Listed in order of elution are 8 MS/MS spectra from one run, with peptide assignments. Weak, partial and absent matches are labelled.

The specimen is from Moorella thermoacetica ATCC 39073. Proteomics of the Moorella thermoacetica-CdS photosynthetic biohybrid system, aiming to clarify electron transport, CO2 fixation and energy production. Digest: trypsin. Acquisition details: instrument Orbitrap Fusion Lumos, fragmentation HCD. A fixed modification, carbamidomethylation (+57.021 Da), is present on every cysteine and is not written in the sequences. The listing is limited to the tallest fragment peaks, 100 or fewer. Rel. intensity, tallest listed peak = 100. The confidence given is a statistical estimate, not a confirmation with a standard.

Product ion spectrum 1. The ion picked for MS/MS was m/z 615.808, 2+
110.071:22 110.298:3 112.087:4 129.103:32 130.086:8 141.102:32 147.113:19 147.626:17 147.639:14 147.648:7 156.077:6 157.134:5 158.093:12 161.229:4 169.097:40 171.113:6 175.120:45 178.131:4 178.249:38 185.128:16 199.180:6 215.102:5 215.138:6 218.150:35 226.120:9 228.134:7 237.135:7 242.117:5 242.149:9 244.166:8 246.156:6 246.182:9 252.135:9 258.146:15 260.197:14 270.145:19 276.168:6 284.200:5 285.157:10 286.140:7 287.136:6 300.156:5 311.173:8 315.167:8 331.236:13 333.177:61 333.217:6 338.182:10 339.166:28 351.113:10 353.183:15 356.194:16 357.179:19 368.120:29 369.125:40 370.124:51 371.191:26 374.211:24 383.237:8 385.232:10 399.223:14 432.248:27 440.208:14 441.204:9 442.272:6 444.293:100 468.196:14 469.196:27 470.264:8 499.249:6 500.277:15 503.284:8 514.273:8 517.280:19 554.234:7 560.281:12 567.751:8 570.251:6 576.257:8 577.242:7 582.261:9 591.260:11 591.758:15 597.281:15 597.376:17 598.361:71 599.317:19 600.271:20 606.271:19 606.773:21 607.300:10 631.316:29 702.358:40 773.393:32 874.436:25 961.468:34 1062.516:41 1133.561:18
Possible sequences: {"PATSTAAAADQAR": "99%"}
Annotation:
  175.120 y1
  1062.516 y11
  169.097 b2
  702.358 y7
  961.468 y10
  773.393 y8
  141.102 a2
  631.316 y6
  339.166 b4-H2O
  874.436 y9
  374.211 y3
  357.179 b4
  270.145 b3
  1133.561 y12
  440.208 b5-H2O
  560.281 y5
  158.093 y1-NH3
  285.157 int AAAA
  607.300 precursor-NH3++
  242.149 a3
  252.135 b3-H2O
  315.167 int TAAA
  246.156 y2
  112.087 immonium R-NH3

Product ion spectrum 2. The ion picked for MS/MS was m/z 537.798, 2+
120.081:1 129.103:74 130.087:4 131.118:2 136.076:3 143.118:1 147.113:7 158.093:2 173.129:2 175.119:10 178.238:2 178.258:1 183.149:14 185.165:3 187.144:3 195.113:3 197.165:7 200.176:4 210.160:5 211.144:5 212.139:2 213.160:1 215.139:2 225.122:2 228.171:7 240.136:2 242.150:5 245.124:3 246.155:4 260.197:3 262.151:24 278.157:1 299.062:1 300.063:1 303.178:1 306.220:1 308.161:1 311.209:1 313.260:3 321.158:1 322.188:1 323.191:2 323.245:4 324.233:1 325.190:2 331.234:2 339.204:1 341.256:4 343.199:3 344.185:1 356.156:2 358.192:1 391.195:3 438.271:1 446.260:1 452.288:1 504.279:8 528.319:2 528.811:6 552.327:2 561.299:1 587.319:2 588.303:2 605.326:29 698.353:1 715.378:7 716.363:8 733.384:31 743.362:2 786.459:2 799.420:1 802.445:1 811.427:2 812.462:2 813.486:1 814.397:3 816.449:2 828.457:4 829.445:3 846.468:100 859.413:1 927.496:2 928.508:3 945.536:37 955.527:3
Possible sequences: {"KEQLEDAIK selected as M+1": "70%"}
Annotation:
  129.103 y1-H2O
  147.113 y1
  130.087 y1-NH3
  814.397 b7
  928.508 b8 13C
  260.197 y2
  927.496 b8
  743.362 b6
  816.449 y7
  331.234 y3
  240.136 b2-H2O
  799.420 y7-NH3
  446.260 y4

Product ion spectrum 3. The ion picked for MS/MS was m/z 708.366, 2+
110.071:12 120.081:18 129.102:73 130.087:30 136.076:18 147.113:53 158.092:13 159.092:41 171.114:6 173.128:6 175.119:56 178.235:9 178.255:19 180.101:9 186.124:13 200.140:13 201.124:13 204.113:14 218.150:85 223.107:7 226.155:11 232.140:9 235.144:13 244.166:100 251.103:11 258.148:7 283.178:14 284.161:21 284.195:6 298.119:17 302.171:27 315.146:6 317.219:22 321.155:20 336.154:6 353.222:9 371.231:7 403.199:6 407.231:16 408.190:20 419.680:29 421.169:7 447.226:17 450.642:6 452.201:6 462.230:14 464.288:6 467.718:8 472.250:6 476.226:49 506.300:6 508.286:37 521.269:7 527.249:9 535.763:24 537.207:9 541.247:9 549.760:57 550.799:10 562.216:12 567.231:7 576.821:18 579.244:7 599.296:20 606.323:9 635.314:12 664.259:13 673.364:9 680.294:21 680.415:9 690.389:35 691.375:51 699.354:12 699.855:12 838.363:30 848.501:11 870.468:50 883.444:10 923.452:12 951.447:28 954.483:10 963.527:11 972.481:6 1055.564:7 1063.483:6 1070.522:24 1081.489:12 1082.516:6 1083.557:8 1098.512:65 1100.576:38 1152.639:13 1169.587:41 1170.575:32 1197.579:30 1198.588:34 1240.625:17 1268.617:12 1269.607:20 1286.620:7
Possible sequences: {"WQHDRDLFVAK selected as M+1": "99%"}
Annotation:
  218.150 y2
  129.102 y1-H2O
  1098.512 b8
  549.760 b8++
  147.113 y1
  476.226 b7++
  1169.587 a9
  159.092 immonium W
  1100.576 y9
  1198.588 b9 13C
  838.363 b6
  1197.579 b9
  130.087 y1-NH3
  419.680 b6++
  951.447 b7
  1070.522 a8
  317.219 y3
  599.296 b9++
  120.081 immonium F
  1240.625 a10
  298.119 b2-NH3
  201.124 y2-NH3
  200.140 y2-H2O
  1268.617 b10
  923.452 a7
  699.855 precursor-NH3++ 13C
  110.071 immonium H
  699.354 precursor-NH3++
  1081.489 b8-NH3
  963.527 y8
  848.501 y7
  550.799 y9++
  541.247 b8-NH3++
  467.718 b7-NH3++
  1083.557 y9-NH3
  567.231 b4
  464.288 y4
  452.201 b3
  315.146 b2

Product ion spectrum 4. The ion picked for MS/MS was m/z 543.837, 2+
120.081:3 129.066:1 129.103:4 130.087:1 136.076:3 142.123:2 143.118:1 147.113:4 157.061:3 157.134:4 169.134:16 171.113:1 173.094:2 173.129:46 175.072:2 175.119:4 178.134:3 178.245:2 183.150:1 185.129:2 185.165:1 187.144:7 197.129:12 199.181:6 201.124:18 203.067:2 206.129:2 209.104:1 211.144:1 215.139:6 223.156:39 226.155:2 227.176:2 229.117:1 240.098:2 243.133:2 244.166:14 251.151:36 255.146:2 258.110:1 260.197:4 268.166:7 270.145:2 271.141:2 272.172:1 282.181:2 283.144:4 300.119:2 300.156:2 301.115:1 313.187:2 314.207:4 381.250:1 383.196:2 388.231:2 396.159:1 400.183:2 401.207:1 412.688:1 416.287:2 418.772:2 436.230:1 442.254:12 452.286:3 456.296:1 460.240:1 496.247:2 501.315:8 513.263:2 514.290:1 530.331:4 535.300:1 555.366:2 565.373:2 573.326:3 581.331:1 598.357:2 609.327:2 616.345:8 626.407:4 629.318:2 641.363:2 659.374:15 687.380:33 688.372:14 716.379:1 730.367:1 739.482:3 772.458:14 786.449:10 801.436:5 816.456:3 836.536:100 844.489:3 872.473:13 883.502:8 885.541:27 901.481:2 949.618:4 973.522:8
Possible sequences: {"TVLIENGVLK selected as M+1": "99%"}
Annotation:
  173.129 a2
  885.541 y8
  201.124 b2
  659.374 y6
  772.458 y7
  530.331 y5
  129.103 y1-H2O
  260.197 y2
  314.207 b3
  147.113 y1
  416.287 y4
  641.363 y6-H2O
  271.141 int NGV
  400.183 int ENGV
  301.115 int ENG
  130.087 y1-NH3

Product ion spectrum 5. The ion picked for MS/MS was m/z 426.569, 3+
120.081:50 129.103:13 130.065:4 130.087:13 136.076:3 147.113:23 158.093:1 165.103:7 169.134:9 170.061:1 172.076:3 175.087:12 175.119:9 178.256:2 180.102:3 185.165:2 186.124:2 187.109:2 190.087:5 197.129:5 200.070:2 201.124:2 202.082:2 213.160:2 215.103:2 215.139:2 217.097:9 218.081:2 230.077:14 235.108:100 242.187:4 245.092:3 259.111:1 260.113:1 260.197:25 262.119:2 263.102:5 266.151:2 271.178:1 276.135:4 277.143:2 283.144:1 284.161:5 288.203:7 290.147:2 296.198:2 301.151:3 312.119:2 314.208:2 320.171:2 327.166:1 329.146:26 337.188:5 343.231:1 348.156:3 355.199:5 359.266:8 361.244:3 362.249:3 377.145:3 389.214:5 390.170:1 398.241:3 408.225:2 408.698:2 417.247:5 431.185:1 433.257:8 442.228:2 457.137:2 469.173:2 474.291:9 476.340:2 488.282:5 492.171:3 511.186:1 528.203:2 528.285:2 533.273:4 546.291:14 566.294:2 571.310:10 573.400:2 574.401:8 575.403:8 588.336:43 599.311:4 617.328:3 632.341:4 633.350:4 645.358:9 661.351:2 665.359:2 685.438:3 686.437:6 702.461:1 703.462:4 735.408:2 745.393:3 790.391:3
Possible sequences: {"GKFEAVVEEIR selected as M+1": "90%"}
Annotation:
  120.081 immonium F
  546.291 y4
  175.119 y1
  645.358 y5
  288.203 y2
  417.247 y3
  533.273 b5
  633.350 b6 13C
  632.341 b6
  186.124 b2
  158.093 y1-NH3
  271.178 y2-NH3

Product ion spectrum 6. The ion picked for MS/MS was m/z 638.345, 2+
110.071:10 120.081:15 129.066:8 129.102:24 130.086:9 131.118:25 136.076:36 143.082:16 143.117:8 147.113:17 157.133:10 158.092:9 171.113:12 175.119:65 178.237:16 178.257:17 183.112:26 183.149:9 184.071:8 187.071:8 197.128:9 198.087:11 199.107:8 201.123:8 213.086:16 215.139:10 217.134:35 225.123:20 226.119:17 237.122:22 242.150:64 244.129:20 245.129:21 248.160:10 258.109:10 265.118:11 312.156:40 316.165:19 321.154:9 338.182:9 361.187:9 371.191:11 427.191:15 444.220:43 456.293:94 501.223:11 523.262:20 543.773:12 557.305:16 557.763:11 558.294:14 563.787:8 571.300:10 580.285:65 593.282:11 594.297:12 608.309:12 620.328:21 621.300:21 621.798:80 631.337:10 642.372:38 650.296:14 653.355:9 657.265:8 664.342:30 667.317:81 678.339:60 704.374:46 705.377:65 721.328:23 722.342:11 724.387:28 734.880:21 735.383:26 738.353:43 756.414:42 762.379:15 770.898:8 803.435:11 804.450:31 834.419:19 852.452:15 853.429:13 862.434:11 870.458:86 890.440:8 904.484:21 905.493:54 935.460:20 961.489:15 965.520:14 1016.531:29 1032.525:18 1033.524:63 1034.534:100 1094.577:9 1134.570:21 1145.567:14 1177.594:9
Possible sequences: {"LQETVFLPGDR selected as M+1": "99%"}
Annotation:
  1034.534 y9 13C
  175.119 y1
  705.377 y6 13C
  242.150 b2
  1033.524 y9
  905.493 y8 13C
  704.374 y6
  444.220 y4
  904.484 y8
  225.123 b2-NH3
  557.305 y5
  120.081 immonium F
  427.191 y4-NH3
  371.191 b3
  803.435 y7
  571.300 b5
  158.092 y1-NH3

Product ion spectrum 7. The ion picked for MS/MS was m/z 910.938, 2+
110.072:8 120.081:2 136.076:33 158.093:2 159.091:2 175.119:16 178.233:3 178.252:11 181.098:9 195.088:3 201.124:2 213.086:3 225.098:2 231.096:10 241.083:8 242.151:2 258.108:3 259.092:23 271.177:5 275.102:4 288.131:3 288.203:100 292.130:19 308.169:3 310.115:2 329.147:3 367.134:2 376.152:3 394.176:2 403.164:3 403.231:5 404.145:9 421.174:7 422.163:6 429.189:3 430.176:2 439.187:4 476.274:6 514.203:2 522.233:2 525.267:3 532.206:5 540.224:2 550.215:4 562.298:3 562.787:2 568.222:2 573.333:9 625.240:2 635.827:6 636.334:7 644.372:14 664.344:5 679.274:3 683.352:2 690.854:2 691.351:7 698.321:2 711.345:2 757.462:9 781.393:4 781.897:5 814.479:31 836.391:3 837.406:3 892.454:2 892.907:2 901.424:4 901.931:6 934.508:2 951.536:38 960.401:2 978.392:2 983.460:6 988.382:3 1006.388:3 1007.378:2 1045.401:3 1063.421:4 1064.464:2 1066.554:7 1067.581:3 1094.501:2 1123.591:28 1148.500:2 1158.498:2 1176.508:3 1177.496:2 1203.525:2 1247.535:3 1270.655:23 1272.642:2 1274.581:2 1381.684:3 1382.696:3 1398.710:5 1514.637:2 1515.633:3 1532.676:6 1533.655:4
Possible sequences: {"EEYQFGDHGLAGLDLR selected as M+1": "99%"}
Annotation:
  288.203 y2
  951.536 y9
  136.076 immonium Y
  814.479 y8
  1123.591 y11
  259.092 b2
  1270.655 y12
  292.130 int YQ
  175.119 y1
  644.372 y6
  231.096 a2
  757.462 y7
  404.145 b3-H2O
  573.333 y5
  110.072 immonium H
  241.083 b2-H2O
  691.351 y13-NH3++
  636.334 y12++ 13C
  421.174 int EYQ
  1066.554 y10
  1532.676 b14
  635.827 y12++
  476.274 y9++
  901.931 precursor-NH3++
  422.163 b3
  271.177 y2-NH3
  403.231 y3
  532.206 b9++
  1398.710 y13
  781.897 y14++ 13C
  781.393 y14++
  1063.421 b9
  550.215 b4
  901.424 precursor-H2O++
  1247.535 b11
  1382.696 y13-NH3 13C
  525.267 y10-NH3++
  988.382 b8-H2O
  1381.684 y13-NH3
  403.164 int EYQ-H2O
  195.088 int HG
  1006.388 b8
  1176.508 b10
  1515.633 b14-NH3
  679.274 b5-H2O
  837.406 y15-NH3++
  1045.401 b9-H2O
  562.298 y11++
  690.854 y13-H2O++
  158.093 y1-NH3
  934.508 y9-NH3
  1148.500 a10
  1158.498 b10-H2O
  367.134 int GDHG
  120.081 immonium F
  310.115 int GDH
  242.151 int GLA
  978.392 a8
  1514.637 b14-H2O

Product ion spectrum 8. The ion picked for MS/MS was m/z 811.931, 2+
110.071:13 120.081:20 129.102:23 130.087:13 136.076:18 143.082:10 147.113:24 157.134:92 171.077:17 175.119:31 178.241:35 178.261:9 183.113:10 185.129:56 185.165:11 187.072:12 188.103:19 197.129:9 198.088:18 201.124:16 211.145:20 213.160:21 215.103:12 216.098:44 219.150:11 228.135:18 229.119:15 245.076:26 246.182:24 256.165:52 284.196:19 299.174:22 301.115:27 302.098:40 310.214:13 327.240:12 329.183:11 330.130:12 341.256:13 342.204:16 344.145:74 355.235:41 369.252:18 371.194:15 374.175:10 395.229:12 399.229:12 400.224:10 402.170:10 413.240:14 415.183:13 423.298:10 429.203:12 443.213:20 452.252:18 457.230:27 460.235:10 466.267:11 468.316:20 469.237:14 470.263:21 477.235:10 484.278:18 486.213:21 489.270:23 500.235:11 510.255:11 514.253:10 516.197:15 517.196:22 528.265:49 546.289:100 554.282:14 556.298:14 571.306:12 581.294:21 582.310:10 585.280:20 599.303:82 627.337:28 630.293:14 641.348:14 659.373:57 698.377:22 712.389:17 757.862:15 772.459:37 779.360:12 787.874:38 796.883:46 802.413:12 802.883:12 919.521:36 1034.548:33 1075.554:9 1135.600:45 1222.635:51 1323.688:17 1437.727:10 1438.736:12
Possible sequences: {"ALNTSTDFLLGNEVK selected as M+1": "99%"}
Annotation:
  546.289 y5
  157.134 a2
  659.373 y6
  185.129 b2
  1222.635 y11
  1135.600 y10
  772.459 y7
  919.521 y8
  1034.548 y9
  301.115 int GNE
  246.182 y2
  147.113 y1
  129.102 y1-H2O
  489.270 y4
  299.174 b3
  120.081 immonium F
  284.196 int LLG
  1323.688 y12
  469.237 b5-H2O
  130.087 y1-NH3
  1438.736 y13 13C
  329.183 int LNT
  400.224 b4
  1437.727 y13
  477.235 int TDFL